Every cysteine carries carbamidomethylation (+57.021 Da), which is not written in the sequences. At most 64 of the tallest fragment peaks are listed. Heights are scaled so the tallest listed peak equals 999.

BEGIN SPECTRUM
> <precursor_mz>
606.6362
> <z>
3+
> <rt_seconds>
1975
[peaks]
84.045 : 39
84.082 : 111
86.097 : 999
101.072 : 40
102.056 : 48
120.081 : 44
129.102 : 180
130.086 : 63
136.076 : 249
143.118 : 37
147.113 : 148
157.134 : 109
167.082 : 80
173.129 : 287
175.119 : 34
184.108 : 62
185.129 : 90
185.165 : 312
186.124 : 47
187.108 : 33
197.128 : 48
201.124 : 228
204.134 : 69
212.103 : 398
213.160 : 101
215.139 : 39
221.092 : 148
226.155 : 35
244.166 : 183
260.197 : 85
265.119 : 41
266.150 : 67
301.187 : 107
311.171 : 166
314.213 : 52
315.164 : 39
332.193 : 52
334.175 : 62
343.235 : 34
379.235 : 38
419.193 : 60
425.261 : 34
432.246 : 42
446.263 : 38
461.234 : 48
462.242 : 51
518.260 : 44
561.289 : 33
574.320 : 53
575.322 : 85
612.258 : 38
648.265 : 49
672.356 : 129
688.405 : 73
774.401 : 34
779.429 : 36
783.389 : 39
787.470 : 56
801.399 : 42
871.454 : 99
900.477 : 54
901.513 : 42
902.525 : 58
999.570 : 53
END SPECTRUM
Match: M[Oxidation]KGEADVSLPNVEGDLK (confidence 99%)
PTMs: oxidation on M1
Precursor mass error: -0.5 ppm
Protein match: AHNAK nucleoprotein (AHNAK, A0ABI8ARF9)
Protein positions: 3143-3159
Protein's organism: Felis catus
Measured neutral mass: 1816.887 Da
Order not shown by the fragments: M1-G3, E4-D6, V7-L9, N11-V12, G14-D15
Labelled peaks: Imm-E-H2O at 84.045, Imm-K-NH3 at 84.082, Imm-L/I at 86.097, Imm-E at 102.056, y1-H2O at 129.102, y1-NH3 at 130.086, y1 at 147.113, b3++ at 167.082, y2 at 260.197, internal PNV at 311.171, y4 at 432.246, y5 at 561.289, b6 at 648.265, y7 at 774.401, y8 at 871.454

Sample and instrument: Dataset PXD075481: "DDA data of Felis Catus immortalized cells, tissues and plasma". Species: Felis catus. Digestion enzyme: trypsin. The instrument was Q Exactive HF, and the fragmentation method was HCD.